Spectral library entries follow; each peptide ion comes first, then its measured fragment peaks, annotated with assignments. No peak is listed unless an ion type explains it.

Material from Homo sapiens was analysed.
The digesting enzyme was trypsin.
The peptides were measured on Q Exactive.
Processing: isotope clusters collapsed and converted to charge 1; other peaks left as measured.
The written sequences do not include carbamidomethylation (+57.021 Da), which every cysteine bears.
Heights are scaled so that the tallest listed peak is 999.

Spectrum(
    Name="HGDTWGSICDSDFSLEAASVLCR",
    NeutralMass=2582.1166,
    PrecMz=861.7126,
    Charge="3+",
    ms2={201.1234: (55, "SI internal"), 243.1333: (54, "LE internal"), 276.0638: (176, "CD internal"), 310.1150: (41, "b3+"), 335.1488: (260, "y2+"), 350.1345: (43, "SDF internal"), 361.1540: (53, "SIC internal"), 411.1646: (44, "b4+"), 432.1893: (125, "TWGS internal"), 448.2331: (382, "y3+"), 478.1235: (173, "CDSD internal"), 547.3020: (245, "y4+"), 579.2353: (76, "b5-H2O+"), 597.2390: (187, "b5+"), 634.3342: (817, "y5+"), 705.3696: (817, "y6+"), 741.2931: (302, "b7+"), 774.2888: (71, "b14-H2O++"), 776.4066: (895, "y7+"), 836.3676: (316, "b8-H2O+"), 854.3781: (583, "b8+"), 887.4442: (51, "y8-H2O+"), 905.4504: (999, "y8+"), 1014.4131: (174, "b9+"), 1018.5367: (236, "y9+"), 1105.5677: (326, "y10+"), 1129.4219: (70, "b10+"), 1331.5029: (472, "b12+"), 1547.5767: (392, "b14-H2O+"), 1565.5817: (81, "b14+")}
)
Match probability: 0.99

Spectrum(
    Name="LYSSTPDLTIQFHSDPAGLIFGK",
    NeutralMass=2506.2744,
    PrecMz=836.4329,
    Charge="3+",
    ms2={185.0916: (22, "PD-CO internal"), 186.1232: (52, "y2-H2O+"), 187.1438: (42, "LT-CO internal"), 204.1340: (205, "y2+"), 213.0868: (167, "PD internal"), 215.1383: (45, "LT internal"), 223.1073: (55, "YS-CO internal"), 226.1174: (21, "PAG internal"), 249.1594: (999, "a2+"), 251.1021: (112, "YS internal"), 277.1545: (454, "b2+"), 326.1704: (124, "PDL internal"), 339.2018: (47, "PAGL internal"), 343.1974: (41, "TIQ internal"), 346.1754: (45, "b3-H2O+"), 351.2021: (508, "y3+"), 364.1861: (145, "b3+"), 427.2183: (116, "TPDL internal"), 464.2856: (165, "y4+"), 534.2493: (39, "b5-H2O+"), 634.3926: (63, "y6+"), 668.3593: (49, "PDLTIQ internal"), 765.4067: (42, "y14++"), 802.4810: (507, "y8+"), 917.5043: (55, "y9+"), 929.9883: (45, "y17++"), 1004.5353: (157, "y10+"), 1141.6021: (230, "y11+"), 1288.6727: (188, "y12+"), 1399.7102: (69, "y13-NH3+"), 1416.7279: (156, "y13+"), 1529.8119: (92, "y14+"), 1743.9449: (129, "y16+"), 1938.0092: (36, "y18-H2O+"), 1956.0208: (839, "y18+"), 2144.0923: (100, "y20+"), 2231.1287: (266, "y21+")}
)
Match probability: 0.99